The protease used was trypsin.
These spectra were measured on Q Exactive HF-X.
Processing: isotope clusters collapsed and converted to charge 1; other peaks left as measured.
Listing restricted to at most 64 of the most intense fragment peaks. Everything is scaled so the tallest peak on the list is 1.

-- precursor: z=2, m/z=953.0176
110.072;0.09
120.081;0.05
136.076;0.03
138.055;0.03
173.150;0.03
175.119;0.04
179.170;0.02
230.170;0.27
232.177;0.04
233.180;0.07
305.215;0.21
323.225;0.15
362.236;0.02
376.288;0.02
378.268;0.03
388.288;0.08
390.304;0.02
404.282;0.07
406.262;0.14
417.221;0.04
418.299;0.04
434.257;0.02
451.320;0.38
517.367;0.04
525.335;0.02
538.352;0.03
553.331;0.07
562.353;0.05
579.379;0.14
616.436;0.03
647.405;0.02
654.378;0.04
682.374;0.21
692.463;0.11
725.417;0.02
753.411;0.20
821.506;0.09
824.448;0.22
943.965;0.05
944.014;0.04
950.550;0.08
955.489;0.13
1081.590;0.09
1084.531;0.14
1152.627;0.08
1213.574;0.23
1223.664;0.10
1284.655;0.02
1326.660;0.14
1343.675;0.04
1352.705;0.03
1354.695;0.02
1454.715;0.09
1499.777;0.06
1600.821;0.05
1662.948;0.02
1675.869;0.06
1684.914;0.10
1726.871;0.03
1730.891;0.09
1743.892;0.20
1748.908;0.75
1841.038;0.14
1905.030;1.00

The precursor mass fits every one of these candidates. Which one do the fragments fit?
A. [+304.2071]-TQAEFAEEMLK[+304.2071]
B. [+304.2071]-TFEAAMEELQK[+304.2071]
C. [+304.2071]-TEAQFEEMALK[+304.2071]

B
Series b and y, matched ions: 4 for A, 20 for B and 4 for C.

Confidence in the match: 99%
Fragment ions: 120.081 is immonium F, 305.215 is intact tag, 378.268 is a1, 406.262 is b1, 451.320 is y1, 525.335 is a2, 553.331 is b2, 562.353 is y2-NH3, 579.379 is y2, 654.378 is a3, 682.374 is b3, 692.463 is y3, 725.417 is a4, 753.411 is b4, 821.506 is y4, 824.448 is b5, 944.014 is prec-H2O^2+, 950.550 is y5, 955.489 is b6, 1081.590 is y6, 1084.531 is b7, 1152.627 is y7, 1213.574 is b8, 1223.664 is y8, 1326.660 is b9, 1352.705 is y9, 1454.715 is b10, 1499.777 is y10, 1905.030 is prec